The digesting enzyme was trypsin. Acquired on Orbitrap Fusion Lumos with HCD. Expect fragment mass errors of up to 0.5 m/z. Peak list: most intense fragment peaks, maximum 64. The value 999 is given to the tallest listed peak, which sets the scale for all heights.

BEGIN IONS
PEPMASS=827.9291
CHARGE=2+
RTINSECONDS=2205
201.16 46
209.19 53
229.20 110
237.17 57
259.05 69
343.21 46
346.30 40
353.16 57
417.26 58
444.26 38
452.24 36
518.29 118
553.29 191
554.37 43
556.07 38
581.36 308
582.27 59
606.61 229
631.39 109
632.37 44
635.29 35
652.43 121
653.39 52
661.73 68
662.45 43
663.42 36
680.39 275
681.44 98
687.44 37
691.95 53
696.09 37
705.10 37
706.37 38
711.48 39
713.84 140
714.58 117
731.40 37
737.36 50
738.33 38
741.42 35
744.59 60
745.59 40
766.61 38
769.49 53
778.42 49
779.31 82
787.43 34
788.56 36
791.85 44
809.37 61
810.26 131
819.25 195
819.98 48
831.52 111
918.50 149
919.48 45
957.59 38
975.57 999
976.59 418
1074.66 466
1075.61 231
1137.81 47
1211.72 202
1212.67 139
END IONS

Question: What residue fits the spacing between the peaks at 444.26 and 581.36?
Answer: It works out to 137.10, which fits histidine (H) (residue mass 137.06).

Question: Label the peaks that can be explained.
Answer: 346.30 y3 +NGR, 417.26 y4 +A, 518.29 y5 +T, 631.39 y6 +L, 744.59 y7 +I, 831.52 y8 +S, 918.50 y9 +S, 975.57 y10 +G, 1074.66 y11 +V, 1211.72 y12 +H, 606.61 y12 2+, 713.84 y14 2+ +SQ, 778.42 y15 2+ +E, 229.20 b2 +VE, 444.26 b4 +SQ, 581.36 b5 +H, 680.39 b6 +V, 737.36 b7 +G, 957.59 y10-H2O, 662.45 b6-H2O, 201.16 a2, 553.29 a5, 652.43 a6, 819.25 parent-H2O 2+, 582.27 b5 iso1, 632.37 y6 iso1, 681.44 b6 iso1, 919.48 y9 iso1, 976.59 y10 iso1, 1075.61 y11 iso1, 1212.67 y12 iso1

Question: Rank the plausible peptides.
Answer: {"VESQHVGSSILTANGR": "firm, 99%"}